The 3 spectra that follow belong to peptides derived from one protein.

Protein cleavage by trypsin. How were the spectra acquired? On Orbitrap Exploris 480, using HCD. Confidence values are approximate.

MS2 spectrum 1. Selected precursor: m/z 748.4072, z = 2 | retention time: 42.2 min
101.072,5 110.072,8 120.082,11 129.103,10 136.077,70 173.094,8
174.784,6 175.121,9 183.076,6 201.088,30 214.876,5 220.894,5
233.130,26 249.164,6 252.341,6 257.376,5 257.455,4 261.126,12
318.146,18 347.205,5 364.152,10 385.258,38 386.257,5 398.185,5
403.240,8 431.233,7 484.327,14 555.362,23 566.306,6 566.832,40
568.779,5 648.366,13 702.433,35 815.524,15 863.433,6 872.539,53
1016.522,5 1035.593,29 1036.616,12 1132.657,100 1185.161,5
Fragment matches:
- 175.12: y1 +R
- 385.26: y3 +PL
- 484.33: y4 +V
- 555.36: y5 +A
- 702.43: y6 +F
- 815.52: y7 +L
- 872.54: y8 +G
- 1132.66: y10 +PY
- 566.83: y10 2+
- 648.37: y11 2+ +Y
- 201.09: b2 +EA
- 364.15: b3 +Y
- 183.08: b2-H2O
- 173.09: a2
- 233.13: internal YP-CO
- 261.13: internal YP
- 318.15: internal PYG
- 431.23: internal PYGL
- 120.08: immonium F
- 136.08: immonium Y
Assignment: EAYPYGLFAVPLR
Confidence: almost certain

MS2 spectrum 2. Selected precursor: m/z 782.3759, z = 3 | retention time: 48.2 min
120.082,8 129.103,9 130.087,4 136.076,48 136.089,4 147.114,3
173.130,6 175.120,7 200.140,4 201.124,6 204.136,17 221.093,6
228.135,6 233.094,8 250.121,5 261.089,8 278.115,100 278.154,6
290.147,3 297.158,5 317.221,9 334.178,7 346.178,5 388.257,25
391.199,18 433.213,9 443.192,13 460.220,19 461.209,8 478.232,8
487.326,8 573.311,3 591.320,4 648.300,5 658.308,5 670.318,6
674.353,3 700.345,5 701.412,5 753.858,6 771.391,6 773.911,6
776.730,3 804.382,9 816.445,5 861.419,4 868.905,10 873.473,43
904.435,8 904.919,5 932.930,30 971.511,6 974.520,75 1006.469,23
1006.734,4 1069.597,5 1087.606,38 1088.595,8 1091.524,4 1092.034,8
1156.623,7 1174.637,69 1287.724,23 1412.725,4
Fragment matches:
- 175.12: y1 +R
- 290.15: y2 +D
- 753.86: y12 2+
- 804.38: y13 2+ +T
- 868.91: y14 2+ +E
- 932.93: y16 2+ +GA
- 1006.47: y17 2+ +F
- 1091.52: y19 2+ +GL
- 221.09: b2 +YG
- 334.18: b3 +L
- 120.08: immonium F
- 136.08: immonium Y
- 1092.03: y19 2+ isotope
Assignment: YGLFGAETWTEAMREAIEDR
Confidence: almost certain
Likely interfering peptide: YNLSLTGDDVVALGK (2+, m/z 782.92): y1 147.11, y2 204.14, b2 278.12, y3 317.22, y4 388.26, b3 391.20, b4 478.23, y5 487.33, b5 591.32, y9 873.47, y10 974.52, y11 1087.61, y12 1174.64, y13 1287.72

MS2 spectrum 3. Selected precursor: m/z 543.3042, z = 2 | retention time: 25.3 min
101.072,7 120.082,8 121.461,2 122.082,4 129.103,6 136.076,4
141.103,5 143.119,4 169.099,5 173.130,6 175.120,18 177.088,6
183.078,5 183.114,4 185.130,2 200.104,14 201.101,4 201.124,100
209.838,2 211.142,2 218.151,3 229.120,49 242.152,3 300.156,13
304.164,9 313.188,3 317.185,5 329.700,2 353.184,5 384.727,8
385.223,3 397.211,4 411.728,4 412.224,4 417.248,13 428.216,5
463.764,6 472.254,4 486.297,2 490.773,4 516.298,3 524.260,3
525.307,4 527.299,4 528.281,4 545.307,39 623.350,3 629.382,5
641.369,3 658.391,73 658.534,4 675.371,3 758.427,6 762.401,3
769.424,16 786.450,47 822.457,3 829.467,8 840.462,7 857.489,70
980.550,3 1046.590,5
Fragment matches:
- 175.12: y1 +R
- 304.16: y2 +E
- 417.25: y3 +L
- 545.31: y4 +Q
- 658.39: y5 +L
- 329.70: y5 2+
- 786.45: y6 +Q
- 857.49: y7 +A
- 229.12: b2 +DL
- 300.16: b3 +A
- 428.22: b4 +Q
- 527.30: y4-H2O
- 528.28: y4-NH3
- 641.37: y5-NH3
- 769.42: y6-NH3
- 384.73: y6-H2O 2+
- 840.46: y7-NH3
- 201.12: a2
- 185.13: internal LA
- 200.10: internal AQ
- 242.15: internal QL
- 313.19: internal LAQ
- 101.07: immonium Q
Assignment: DLAQLQLER
Confidence: almost certain

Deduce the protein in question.
Phenylacetate-coenzyme A ligase (C3Y92_04285, A0A4P6HKR9, Solidesulfovibrio carbinolicus).

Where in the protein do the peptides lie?
DLAQLQLER (16-24), EAYPYGLFAVPLR (72-84), YGLFGAETWTEAMREAIEDR (208-227).

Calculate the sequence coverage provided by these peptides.
10% of the protein: 42 of 439 residues.